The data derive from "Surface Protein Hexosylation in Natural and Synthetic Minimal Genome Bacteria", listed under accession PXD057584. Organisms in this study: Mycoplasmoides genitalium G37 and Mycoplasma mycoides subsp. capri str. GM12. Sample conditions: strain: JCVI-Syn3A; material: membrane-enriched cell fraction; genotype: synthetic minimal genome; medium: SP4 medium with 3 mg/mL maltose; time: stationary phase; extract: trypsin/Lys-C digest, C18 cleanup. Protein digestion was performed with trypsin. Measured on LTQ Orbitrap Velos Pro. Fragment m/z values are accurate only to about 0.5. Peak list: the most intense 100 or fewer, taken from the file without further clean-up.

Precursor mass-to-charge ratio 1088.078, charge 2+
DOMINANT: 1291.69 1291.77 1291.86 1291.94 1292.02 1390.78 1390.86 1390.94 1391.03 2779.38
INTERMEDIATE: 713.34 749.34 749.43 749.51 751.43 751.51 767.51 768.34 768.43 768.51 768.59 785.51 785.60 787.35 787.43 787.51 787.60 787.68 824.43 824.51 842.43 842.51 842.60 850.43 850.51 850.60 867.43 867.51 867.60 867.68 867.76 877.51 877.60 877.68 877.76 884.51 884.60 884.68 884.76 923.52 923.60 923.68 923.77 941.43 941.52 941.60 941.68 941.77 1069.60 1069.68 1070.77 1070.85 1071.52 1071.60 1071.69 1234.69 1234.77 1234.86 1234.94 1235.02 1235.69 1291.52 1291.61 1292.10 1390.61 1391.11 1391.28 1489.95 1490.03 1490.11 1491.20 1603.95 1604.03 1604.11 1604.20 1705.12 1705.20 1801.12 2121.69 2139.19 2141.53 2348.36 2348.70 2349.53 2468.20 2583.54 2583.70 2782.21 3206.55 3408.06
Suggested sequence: SNVGITNVVGFPLGAC[Carbamidomethyl]LTEVK [highly likely]
Modified residues: carbamidomethylation on C16; Calculated mass: 2174.1405 Da; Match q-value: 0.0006; Specificity: one end was not made by the enzyme; Order taken from the database: S1-I5, F11-L13, G14-A15, C16-K21
Marked peaks:
- 749.43: y(6)+
- 877.60: y(8)+
- 1234.86: y(11)+
- 1291.86: y(12)+
- 1390.94: y(13)+
- 1489.95: y(14)+
- 1604.03: y(15)+
- 1705.12: y(16)+
- 785.60: b(8)+
- 884.60: b(9)+
- 941.60: b(10)+
- 1069.68: y(10)-H2O+
- 767.51: b(8)-H2O+
- 768.51: b(8)-NH3+
- 867.60: b(9)-NH3+
- 923.60: b(10)-H2O+
- 1071.69: b(11)-NH3+
- 1070.77: b(11)-H2O+ or y(10)-NH3+